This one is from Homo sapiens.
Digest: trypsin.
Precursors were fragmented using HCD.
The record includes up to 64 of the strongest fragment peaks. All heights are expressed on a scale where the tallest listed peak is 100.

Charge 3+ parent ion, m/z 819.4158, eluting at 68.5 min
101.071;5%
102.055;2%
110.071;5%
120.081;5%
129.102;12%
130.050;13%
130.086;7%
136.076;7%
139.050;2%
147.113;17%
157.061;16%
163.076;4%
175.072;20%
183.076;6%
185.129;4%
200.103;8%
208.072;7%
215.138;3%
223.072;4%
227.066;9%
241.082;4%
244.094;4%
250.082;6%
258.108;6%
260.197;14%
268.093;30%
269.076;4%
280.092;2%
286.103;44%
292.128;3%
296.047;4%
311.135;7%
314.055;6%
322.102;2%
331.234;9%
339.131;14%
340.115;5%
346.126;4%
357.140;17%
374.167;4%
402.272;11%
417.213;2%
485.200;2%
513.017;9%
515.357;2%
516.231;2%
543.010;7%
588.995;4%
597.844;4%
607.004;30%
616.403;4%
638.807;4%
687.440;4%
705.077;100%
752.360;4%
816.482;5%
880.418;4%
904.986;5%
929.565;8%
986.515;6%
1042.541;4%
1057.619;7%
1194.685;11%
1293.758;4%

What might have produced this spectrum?
[+42.0106]-DQAQYGLTDEVHQLEATIAALK
Est. probability: 99%
Alternatives: none found

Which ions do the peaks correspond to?
101.071 (Imm-Q); 102.055 (Imm-E); 110.071 (Imm-H); 129.102 (y1-H2O); 130.050 (a1); 130.086 (y1-NH3); 136.076 (Imm-Y); 147.113 (y1); 185.129 (int. IA); 200.103 (int. QA); 215.138 (int. LT); 258.108 (a2); 260.197 (y2); 268.093 (b2-H2O); 269.076 (b2-NH3); 286.103 (b2); 292.128 (int. QY); 331.234 (y3); 339.131 (b3-H2O); 340.115 (b3-NH3); 346.126 (int. TDE); 357.140 (b3); 402.272 (y4); 485.200 (b4); 515.357 (y5); 597.844 (y11^2); 616.403 (y6); 687.440 (y7); 816.482 (y8); 904.986 (y17^2); 929.565 (y9); 986.515 (y18^2); 1057.619 (y10); 1194.685 (y11); 1293.758 (y12)

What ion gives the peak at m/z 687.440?
The ion observed at m/z 687.440 is y7. It represents the last 7 residues (ATIAALK), charge 1+.

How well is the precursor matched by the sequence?
The deviation from the calculated m/z of 819.4150 is +1.0 ppm.

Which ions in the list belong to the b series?
b2, b3 and b4.

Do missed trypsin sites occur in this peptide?
Count: 0.